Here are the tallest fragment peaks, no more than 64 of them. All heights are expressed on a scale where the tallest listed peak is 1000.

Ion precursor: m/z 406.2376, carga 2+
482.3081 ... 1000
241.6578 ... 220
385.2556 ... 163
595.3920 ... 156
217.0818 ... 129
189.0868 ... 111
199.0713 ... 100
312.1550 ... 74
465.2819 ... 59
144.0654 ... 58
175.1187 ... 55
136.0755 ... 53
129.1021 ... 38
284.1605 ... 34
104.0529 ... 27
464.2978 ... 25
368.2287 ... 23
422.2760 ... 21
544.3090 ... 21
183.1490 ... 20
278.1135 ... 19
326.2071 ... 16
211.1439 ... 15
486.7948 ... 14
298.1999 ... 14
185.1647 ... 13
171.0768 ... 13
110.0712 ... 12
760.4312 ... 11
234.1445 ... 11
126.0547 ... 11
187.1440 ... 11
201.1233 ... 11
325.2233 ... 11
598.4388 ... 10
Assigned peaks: {"175.1187": "y1", "183.1490": "int LP-CO", "189.0868": "a2", "199.0713": "b2-H2O", "211.1439": "int LP", "217.0818": "b2", "241.6578": "y4^2+", "298.1999": "y5^2+", "312.1550": "b3-H2O", "368.2287": "y3-NH3", "385.2556": "y3", "464.2978": "y4-H2O", "465.2819": "y4-NH3", "482.3081": "y4", "595.3920": "y5"}
Top hit: DTLPPIR
Probability: 99%
Mods: none | Elemental formula: C36H62N10O11 | Calculated mass: 810.4600 Da | Precursor mass error: +0.9 ppm | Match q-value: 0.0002 | From protein: Thioredoxin domain (Amuc_1841, B2UN47) | Protein positions: 253-259 | Observed mass: 810.461 Da

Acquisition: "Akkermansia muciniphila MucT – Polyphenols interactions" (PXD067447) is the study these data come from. The sample originates from Akkermansia muciniphila ATCC BAA-835. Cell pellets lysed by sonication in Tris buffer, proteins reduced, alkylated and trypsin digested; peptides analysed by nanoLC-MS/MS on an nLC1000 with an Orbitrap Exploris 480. Conditions of this sample: strain: MucT (ATCC BAA-835); material: cells; medium: basal medium; treatment: vehicle control; time: 12 h. Digestion of the proteins employed trypsin. Acquisition details: instrument Orbitrap Exploris 480, fragmentation HCD.